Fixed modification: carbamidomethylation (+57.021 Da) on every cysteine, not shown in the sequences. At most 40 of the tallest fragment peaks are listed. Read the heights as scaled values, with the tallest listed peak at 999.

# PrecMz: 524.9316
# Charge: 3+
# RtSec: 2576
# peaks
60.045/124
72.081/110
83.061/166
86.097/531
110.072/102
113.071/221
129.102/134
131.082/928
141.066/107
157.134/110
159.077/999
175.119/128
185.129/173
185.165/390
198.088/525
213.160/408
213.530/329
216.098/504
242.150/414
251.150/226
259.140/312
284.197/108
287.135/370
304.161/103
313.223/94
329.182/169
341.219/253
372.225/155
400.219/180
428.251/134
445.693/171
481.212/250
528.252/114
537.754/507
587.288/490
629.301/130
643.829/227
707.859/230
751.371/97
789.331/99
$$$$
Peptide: ASGALVLATCTSHER (confidence 0.99)
Modified residues: only the fixed ones
Molecular formula: C64H109N21O23S
Calculated mass: 1571.7726 Da
Precursor mass error: +0.2 ppm
Explained intensity: 88%
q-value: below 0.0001
Taxon: Cryptococcus neoformans
Measured neutral mass: 1571.773 Da
Order taken from the database: S12-H13
Ion assignments: 60.05 is immonium S | 72.08 is immonium V | 86.10 is immonium L/I | 110.07 is immonium H | 131.08 is a2 | 141.07 is b2-H2O | 157.13 is internal AL-CO | 159.08 is b2 | 175.12 is y1 | 185.13 is internal AL | 185.17 is internal LV-CO | 198.09 is b3-H2O | 213.16 is internal LV | 216.10 is b3 | 242.15 is internal GAL | 259.14 is a4 | 284.20 is internal ALV | 287.14 is b4 | 304.16 is y2 | 329.18 is internal SGAL | 341.22 is internal GALV | 372.23 is a5 | 400.22 is b5 | 445.69 is y7²⁺ | 481.21 is y8²⁺ | 528.25 is y4 | 537.75 is y9²⁺ | 587.29 is y10²⁺ | 629.30 is y5 | 643.83 is y11²⁺ | 707.86 is y13²⁺ | 751.37 is y14²⁺ | 789.33 is y6

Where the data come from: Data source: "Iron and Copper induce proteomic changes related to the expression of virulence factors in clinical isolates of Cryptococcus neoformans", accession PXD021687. Sample source (organism): Cryptococcus neoformans VNI. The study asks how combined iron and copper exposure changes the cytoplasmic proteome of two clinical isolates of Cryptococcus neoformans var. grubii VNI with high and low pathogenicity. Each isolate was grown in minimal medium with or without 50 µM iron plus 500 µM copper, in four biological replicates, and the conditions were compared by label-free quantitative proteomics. Conditions of this sample: strain: clinical isolate 2807 (VNI); material: cytoplasmic protein extract of yeast cells; medium: minimal medium. The enzyme used for digestion was trypsin. Run on Q Exactive HF.